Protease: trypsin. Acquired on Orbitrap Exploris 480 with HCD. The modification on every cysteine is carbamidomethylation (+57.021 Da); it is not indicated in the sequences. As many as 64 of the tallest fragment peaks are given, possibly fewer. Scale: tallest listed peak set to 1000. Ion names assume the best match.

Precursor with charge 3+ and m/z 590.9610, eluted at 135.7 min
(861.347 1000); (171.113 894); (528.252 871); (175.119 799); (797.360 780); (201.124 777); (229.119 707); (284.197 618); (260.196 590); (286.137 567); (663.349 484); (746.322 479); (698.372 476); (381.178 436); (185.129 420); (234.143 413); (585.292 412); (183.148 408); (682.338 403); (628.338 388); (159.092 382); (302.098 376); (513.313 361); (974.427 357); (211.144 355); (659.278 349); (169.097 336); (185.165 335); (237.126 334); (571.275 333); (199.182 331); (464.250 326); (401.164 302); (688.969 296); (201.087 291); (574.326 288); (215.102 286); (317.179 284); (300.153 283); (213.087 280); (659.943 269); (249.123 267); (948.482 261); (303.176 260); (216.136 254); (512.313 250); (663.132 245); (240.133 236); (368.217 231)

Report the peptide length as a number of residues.
16 amino acid residues.

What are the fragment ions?
234.143 -> y2 +SK | 381.178 -> y3 +M[Oxidation] | 528.252 -> y4 +F | 659.278 -> y5 +M | 746.322 -> y6 +S | 861.347 -> y7 +D | 974.427 -> y8 +I | 171.113 -> b2 +VA | 284.197 -> b3 +L | 512.313 -> b5 +LD | 698.372 -> b7 +GE | 216.136 -> y2-H2O | 317.179 -> y3-CH4SO | 464.250 -> y4-CH4SO | 585.292 -> p-NH3+++ | 302.098 -> int. DGE | 401.164 -> int. DGEV

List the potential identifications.
* VALLDGEVIDSMFM[Oxidation]SK, very strong

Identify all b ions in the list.
b2, b3, b5 and b7.

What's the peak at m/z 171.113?
The ion b2 gives the peak at m/z 171.113; it corresponds to the first 2 residues (VA), charge 1+.

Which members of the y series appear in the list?
y2, y3, y4, y5, y6, y7 and y8.

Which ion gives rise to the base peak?
The signal at m/z 861.347 corresponds to y7, namely the last 7 residues (DSMFMSK), charge 1+.